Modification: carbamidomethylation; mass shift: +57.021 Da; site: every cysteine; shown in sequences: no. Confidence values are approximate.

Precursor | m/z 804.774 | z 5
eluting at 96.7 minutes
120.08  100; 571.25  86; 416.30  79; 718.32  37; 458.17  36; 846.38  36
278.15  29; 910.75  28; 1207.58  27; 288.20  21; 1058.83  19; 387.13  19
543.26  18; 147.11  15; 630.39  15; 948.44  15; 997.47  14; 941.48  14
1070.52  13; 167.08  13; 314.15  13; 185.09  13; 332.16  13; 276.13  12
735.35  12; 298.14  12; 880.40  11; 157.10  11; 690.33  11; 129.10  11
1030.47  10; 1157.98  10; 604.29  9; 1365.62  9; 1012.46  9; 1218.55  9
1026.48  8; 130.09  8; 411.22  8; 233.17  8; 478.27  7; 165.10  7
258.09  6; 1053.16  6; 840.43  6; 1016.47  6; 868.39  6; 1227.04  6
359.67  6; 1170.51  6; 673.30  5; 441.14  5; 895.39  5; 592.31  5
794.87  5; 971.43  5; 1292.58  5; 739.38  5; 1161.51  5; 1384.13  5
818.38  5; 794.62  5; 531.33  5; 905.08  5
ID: no reliable match
Neutral mass: 4018.834 Da

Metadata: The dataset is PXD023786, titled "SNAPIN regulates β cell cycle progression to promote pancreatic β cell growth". Species: Mus musculus. Enzyme: trypsin. Data were collected with HCD fragmentation on Orbitrap Fusion Lumos.